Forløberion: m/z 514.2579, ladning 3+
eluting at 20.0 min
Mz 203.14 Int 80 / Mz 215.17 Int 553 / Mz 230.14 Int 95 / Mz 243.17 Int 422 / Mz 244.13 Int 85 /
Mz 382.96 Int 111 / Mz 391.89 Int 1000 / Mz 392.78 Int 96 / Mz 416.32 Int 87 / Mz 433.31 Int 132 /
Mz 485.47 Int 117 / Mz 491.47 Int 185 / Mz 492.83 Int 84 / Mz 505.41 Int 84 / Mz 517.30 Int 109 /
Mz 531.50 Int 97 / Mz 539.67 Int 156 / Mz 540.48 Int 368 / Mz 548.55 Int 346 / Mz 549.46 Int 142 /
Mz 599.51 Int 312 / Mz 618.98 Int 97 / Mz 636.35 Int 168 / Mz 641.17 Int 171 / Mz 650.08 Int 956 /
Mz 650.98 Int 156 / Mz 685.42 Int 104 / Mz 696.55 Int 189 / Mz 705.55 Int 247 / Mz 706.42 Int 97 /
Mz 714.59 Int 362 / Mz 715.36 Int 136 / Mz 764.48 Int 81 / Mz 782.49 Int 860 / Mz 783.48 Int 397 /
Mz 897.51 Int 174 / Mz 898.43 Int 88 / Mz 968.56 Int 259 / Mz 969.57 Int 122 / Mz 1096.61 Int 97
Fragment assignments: 215.17 (a2), 243.17 (b2), 382.96 (y7-H2O^2), 391.89 (y7^2), 416.32 (y4-NH3), 433.31 (y4), 548.55 (y5 or y10^2), 599.51 (y11^2), 650.08 (y12^2), 685.42 (y6), 705.55 (y13-H2O^2), 714.59 (y13^2), 764.48 (y7-H2O), 782.49 (y7), 783.48 (y7 13C), 897.51 (y8), 898.43 (y8 13C), 968.56 (y9), 969.57 (y9 13C), 1096.61 (y10)
Best hit: IETTQADPHDGTKK
Chance of being right: 99%
Modified residues: none
Error: -0.7 ppm
Share of listed intensity explained: 71%
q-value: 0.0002

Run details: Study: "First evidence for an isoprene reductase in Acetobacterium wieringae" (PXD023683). The sample: organism: enrichment culture (Acetobacterium wieringae and Comamonas sp.); material: cells; medium: H2/bicarbonate minimal medium; treatment: no isoprene; time: 10 days. Cleavage enzyme: trypsin. Instrument = Orbitrap Fusion Lumos; fragmentation = HCD. Low-resolution MS/MS; allow 0.5 m/z on fragment masses.